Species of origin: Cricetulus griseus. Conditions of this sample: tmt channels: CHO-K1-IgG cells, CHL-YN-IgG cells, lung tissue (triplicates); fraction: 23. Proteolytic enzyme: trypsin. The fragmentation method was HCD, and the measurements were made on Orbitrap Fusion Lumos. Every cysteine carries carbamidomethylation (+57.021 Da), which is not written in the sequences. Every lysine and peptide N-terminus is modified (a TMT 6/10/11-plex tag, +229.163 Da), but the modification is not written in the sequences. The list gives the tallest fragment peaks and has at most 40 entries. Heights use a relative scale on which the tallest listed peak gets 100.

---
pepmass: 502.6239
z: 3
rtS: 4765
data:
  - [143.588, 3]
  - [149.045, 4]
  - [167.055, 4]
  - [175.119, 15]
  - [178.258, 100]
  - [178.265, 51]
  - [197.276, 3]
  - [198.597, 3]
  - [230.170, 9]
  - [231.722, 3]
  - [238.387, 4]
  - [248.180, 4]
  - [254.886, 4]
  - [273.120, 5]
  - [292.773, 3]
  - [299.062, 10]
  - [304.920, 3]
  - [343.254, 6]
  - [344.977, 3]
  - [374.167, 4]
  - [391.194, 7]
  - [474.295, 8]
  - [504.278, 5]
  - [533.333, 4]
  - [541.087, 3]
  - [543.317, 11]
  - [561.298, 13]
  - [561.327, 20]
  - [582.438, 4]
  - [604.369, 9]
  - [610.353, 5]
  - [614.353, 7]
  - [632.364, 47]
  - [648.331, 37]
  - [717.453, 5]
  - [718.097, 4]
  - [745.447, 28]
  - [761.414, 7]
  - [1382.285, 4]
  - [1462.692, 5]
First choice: LMSALLSGLTDR
Probability: 99%
Lower-ranked matches: none close
PTMs: only the fixed ones
Formula: C62[13C]4H117N16[15N]O20S
Mass error: +0.8 ppm
Share of listed intensity explained: 52%
Source protein: Proteasome adapter and scaffold protein ECM29 (Ecpas, A0A9J7JAL6)
Organism: Cricetulus griseus
Order not shown by the fragments: T10-D11
What each peak is:
mz,ion
175.119,y1
230.170,cleaved tag
273.120,y2-NH3
343.254,b1
374.167,y3-NH3
391.194,y3
474.295,b2
504.278,y4
533.333,a3
543.317,b3-H2O
561.298,y5
561.327,b3
604.369,a4
614.353,b4-H2O
632.364,b4
648.331,y6
717.453,a5
745.447,b5
761.414,y7